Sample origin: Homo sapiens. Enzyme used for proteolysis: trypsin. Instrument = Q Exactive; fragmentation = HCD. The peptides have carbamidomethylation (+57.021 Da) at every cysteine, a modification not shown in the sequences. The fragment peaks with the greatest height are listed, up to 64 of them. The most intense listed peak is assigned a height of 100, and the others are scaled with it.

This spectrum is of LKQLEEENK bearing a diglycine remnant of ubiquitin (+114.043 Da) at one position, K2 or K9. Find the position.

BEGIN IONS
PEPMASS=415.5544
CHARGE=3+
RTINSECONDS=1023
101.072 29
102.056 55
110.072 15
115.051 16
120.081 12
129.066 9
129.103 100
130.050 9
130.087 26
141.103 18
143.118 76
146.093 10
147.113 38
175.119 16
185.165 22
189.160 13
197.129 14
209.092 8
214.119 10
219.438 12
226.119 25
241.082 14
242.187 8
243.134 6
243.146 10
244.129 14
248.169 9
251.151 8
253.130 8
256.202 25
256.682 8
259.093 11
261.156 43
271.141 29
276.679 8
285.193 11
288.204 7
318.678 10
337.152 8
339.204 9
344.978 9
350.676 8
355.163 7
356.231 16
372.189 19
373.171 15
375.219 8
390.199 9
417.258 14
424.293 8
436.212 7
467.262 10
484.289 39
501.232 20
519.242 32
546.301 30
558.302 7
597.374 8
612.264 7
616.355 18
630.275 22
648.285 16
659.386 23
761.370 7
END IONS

It sits on K2: LK[+114.0429]QLEEENK. The evidence from y(1) at 147.113, b(3) at 484.289 and y(4) at 519.242 fits K2 and not K9.

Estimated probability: 99%
Interpreted peaks: 101.072: Q immonium, 102.056: E immonium, 129.103: y(1)-H2O, 130.087: y(1)-NH3, 147.113: y(1), 243.146: y(2)-H2O, 244.129: y(2)-NH3, 261.156: y(2), 339.204: b(2)-NH3, 356.231: b(2), 372.189: y(3)-H2O, 373.171: y(3)-NH3, 390.199: y(3), 436.212: y(7)-H2O 2+, 467.262: b(3)-NH3, 484.289: b(3), 501.232: y(4)-H2O, 519.242: y(4), 597.374: b(4), 630.275: y(5)-H2O, 648.285: y(5), 761.370: y(6)